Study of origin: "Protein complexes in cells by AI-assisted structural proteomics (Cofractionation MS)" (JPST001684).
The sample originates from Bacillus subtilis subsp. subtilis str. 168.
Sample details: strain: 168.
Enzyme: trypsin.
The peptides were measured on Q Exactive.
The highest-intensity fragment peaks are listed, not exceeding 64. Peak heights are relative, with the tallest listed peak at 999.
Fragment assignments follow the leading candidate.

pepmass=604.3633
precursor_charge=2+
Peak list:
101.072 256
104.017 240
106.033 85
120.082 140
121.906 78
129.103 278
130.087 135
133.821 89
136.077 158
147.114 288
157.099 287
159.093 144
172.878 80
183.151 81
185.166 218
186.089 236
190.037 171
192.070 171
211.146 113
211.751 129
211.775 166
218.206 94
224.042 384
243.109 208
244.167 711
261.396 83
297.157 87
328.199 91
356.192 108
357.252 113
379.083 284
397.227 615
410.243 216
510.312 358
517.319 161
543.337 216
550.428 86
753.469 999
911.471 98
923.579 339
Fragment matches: 147.11 y1+, 244.17 y2+, 357.25 y3+, 543.34 y4+, 753.47 y6+, 923.58 y8+, 157.10 b2+, 130.09 y1-NH3+, 129.10 a2+, 243.11 int GQG, 397.23 int PLW, 510.31 int LPLW, 101.07 imm. Q, 159.09 imm. W
Suggested sequence: VGQGLPLWLPK [very high]
Chemical formula: C59H94N14O13
Error: -0.4 ppm
Precursor neutral mass: 1206.712 Da